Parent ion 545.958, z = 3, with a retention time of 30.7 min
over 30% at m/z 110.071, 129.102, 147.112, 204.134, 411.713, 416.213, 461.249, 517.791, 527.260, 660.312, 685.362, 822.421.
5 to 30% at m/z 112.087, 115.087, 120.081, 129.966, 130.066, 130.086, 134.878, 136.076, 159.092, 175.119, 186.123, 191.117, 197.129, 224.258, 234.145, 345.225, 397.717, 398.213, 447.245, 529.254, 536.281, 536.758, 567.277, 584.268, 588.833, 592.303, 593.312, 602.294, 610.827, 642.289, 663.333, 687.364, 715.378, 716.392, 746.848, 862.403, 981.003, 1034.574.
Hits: {"VRSQVDHVIWPDGK": "99%"}
Modifications: none
Elemental formula: C73H114N22O21
Monoisotopic mass: 1634.8529 Da
Bonds covered: 7 of 13
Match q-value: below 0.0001
Order not fixed by the main ion series: V1-D6, P11-D12
Ion assignments: b7++ = 411.713, Imm-H = 110.071, y1-H2O = 129.102, b6 = 685.362, y2 = 204.134, y4 = 416.213, b8++ = 461.249, y1 = 147.112, b7 = 822.421, b9++ = 517.791, y1-NH3 = 130.086, y6 = 715.378, y5 = 602.294, b2-NH3++ = 120.081, Imm-W = 159.092, y2-H2O = 186.123, b10++ = 610.827, b9 = 1034.574, Imm-R-NH3 = 112.087

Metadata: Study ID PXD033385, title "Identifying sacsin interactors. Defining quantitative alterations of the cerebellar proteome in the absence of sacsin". The study's record names Homo sapiens and Mus musculus. Mouse cerebellum lysed in 8 M urea, in-solution trypsin digestion, label-free nLC-ESI-MS/MS on Orbitrap Exploris 480; sacsin immunoprecipitation eluates from differentiated SH-SY5Y cells analysed on Q Exactive HF. Sample conditions: strain: C57BL/6; material: cerebellum; genotype: Sacs knockout; extract: whole tissue lysate (8 M urea); method: Orbitrap Exploris 480. Enzyme: trypsin. MS2 fragmentation method: HCD.